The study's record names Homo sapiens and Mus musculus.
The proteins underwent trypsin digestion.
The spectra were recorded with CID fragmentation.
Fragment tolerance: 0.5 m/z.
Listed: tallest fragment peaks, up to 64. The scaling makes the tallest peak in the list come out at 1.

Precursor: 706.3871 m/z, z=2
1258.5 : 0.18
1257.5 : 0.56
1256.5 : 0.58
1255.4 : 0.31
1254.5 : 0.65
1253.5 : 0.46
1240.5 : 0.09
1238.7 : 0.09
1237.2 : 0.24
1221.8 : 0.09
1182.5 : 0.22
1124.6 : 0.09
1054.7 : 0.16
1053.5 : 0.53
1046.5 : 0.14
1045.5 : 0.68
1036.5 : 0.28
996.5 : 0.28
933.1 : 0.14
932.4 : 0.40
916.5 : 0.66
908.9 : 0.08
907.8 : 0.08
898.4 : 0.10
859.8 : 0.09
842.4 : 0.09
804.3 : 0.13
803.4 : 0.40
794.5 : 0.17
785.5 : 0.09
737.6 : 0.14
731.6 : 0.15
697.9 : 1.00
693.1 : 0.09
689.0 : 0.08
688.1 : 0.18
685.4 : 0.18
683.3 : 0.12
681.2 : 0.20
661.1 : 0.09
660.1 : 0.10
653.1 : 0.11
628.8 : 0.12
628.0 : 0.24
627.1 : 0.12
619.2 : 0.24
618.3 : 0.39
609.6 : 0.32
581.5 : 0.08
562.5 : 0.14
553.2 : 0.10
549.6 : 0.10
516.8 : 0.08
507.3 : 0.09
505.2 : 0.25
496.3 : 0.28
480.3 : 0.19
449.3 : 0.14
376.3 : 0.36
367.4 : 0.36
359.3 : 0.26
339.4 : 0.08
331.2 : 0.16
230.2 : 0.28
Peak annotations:
| m/z | ion |
|---|---|
| 339.4 | a1 |
| 367.4 | b1 |
| 480.3 | b2 |
| 581.5 | a3 |
| 609.6 | b3 |
| 803.4 | y6 |
| 804.3 | y6 iso1 |
| 932.4 | y7 |
| 996.5 | b6 |
| 1045.5 | y8 |
| 1046.5 | y8 iso1 |
| 1124.6 | b7 |
Call: [TMT6plex]-HLEQC[Carbamidomethyl]VQLR
Confidence in the match: 0.99
Modified residues: a TMT 6/10/11-plex tag on the N-terminus and carbamidomethylation on C5
Molecular formula: C57[13C]4H103N18[15N]O17S
Calculated monoisotopic mass: 1410.7605 Da
Intensity explained: 21%
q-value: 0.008
Observed mass: 1410.760 Da